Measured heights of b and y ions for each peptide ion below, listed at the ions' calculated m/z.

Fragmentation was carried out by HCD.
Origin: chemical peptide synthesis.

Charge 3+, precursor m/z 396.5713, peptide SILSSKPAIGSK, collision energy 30
147.113 25 y1
201.123 47 b2
234.145 5 y2
286.674 2 y6++
291.166 17 y3
350.721 5 y7++
394.237 7 y8++
404.250 14 y4
437.753 55 y9++
475.287 6 y5
494.295 36 y10++
572.340 100 y6
700.435 9 y7
787.467 14 y8
874.499 15 y9

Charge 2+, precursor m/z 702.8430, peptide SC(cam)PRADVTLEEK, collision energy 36
147.113 100 y1
248.070 25 b2
276.155 57 y2
405.198 14 y3
444.206 9 b8++
518.282 14 y4
687.288 79 b6
786.356 32 b7
887.404 84 b8
1000.488 78 b9
1129.531 100 b10
1157.616 12 y10
1258.573 34 b11

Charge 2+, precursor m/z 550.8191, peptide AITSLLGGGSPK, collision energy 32
147.113 2 y1
185.128 55 b2
244.166 35 y2
286.176 14 b3
331.198 8 y3
364.719 2 y8++
373.208 10 b4
388.219 4 y4
445.241 14 y5
458.759 1 y10++
486.292 8 b5
502.262 98 y6
599.376 2 b6
615.346 88 y7
728.430 29 y8
815.462 42 y9
916.510 100 y10

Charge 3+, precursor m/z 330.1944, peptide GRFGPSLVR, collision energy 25
175.119 18 y1
194.139 3 y3++
209.614 2 b4++
214.130 8 b2
258.140 9 b5++
274.187 58 y2
286.182 9 y5++
301.656 4 b6++
361.198 5 b3
387.271 41 y3
418.220 100 b4
474.303 70 y4
571.356 4 y5
602.305 20 b6
715.389 1 b7

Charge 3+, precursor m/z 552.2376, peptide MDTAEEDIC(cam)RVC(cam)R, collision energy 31
175.119 6 y1
247.075 18 b2
335.150 1 y2
348.122 5 b3
375.679 2 y5++
432.221 21 y6++
434.218 1 y3
489.734 9 y7++
554.255 18 y8++
618.777 44 y9++
654.295 44 y10++
704.819 100 y11++
762.333 86 y12++

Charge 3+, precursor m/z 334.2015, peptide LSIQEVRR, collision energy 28
175.119 7 y1
201.123 4 b2
215.648 3 y3++
344.198 7 y5++
400.741 26 y6++
430.288 1 y3
444.257 100 y7++
559.331 1 y4
687.390 2 y5

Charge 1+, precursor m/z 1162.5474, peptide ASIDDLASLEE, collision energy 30
159.076 7 b2
272.160 21 b3
277.103 13 y2
387.187 43 b4
390.187 9 y3
477.219 7 y4
502.214 100 b5
615.298 63 b6
686.336 28 b7
773.368 18 b8